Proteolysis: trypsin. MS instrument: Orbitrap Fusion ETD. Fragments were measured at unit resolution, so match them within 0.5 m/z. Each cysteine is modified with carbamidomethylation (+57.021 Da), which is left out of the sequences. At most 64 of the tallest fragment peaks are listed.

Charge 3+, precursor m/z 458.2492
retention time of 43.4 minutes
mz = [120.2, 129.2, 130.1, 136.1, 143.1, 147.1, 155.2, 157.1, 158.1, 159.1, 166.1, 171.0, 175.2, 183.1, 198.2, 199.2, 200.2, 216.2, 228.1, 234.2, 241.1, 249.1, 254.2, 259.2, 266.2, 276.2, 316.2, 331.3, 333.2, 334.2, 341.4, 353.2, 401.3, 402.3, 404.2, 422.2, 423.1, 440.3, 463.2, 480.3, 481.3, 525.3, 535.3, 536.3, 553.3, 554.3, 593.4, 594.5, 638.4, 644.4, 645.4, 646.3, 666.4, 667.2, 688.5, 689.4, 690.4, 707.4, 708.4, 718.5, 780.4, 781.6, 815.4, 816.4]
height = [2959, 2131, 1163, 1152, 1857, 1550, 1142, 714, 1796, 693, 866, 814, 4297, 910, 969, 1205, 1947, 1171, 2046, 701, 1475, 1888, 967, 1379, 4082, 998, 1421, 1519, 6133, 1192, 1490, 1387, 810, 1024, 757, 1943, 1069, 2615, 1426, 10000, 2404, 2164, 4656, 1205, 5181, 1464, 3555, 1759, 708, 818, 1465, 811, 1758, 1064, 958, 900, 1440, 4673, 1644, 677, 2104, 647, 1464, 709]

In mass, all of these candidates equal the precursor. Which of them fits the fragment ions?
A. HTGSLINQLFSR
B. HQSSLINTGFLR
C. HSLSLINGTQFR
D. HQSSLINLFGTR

D, which is HQSSLINLFGTR. Matches among the b and y ions: 2 for A, 11 for B, 2 for C and 13 for D.

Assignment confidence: almost certain
Matched peaks: 120.2 (imm F), 157.1 (y1-H2O), 158.1 (y1-NH3), 175.2 (y1), 249.1 (b2-NH3), 259.2 (y2-NH3), 266.2 (b2), 276.2 (y2), 316.2 (y3-NH3), 333.2 (y3), 353.2 (b3), 422.2 (b4-H2O), 440.3 (b4), 480.3 (y4), 481.3 (y4 isotope), 525.3 (a5), 535.3 (b5-H2O), 553.3 (b5), 593.4 (y5), 594.5 (y5 isotope), 638.4 (a6), 666.4 (b6), 690.4 (y6-NH3), 707.4 (y6), 708.4 (y6 isotope), 780.4 (b7), 781.6 (b7 isotope)